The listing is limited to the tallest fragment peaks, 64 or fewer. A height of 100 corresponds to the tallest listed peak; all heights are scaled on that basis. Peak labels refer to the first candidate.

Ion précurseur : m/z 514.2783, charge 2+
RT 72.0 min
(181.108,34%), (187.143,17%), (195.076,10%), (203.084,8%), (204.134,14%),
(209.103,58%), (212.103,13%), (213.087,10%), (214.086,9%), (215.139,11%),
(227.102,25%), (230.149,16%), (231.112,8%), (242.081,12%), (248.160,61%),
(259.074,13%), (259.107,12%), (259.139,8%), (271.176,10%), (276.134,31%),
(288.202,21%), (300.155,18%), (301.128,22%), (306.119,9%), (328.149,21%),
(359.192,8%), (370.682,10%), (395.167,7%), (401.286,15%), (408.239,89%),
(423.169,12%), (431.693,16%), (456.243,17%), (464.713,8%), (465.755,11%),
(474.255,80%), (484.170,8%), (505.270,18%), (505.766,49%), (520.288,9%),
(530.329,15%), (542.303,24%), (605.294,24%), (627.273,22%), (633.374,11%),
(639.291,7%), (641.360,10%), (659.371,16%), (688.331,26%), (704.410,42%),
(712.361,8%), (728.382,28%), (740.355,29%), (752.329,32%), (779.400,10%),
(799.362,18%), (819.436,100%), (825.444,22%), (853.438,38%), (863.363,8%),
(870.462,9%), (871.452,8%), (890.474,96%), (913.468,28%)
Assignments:
288.202	y2 +LR
401.286	y3 +L
530.329	y4 +E
659.371	y5 +E
408.239	y6^2+ +R
465.755	y7^2+ +D
213.087	b2 +PD
627.273	b5 +REE
740.355	b6 +L
370.682	b6^2+
853.438	b7 +L
271.176	y2-NH3
641.360	y5-H2O
913.468	y7-NH3
195.076	b2-H2O
712.361	a6
825.444	a7
505.270	prec-H2O^2+
505.766	prec-NH3^2+
Best candidate: PDREELLR - almost certain
Modifications: none
Matched intensity: 30%
Cleavages seen: 7 of 7
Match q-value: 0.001
Source protein: Exodeoxyribonuclease 7 large subunit (xseA, Q8KBF9)
Order taken from the database: none

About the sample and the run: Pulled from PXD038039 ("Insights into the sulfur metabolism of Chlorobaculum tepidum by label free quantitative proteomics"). This sample is of Chlorobaculum tepidum TLS origin. Recorded for this sample: material: whole cell lysate; time: 40 hours post incubation. Proteins were cut into peptides with trypsin. Method used for fragmentation: HCD.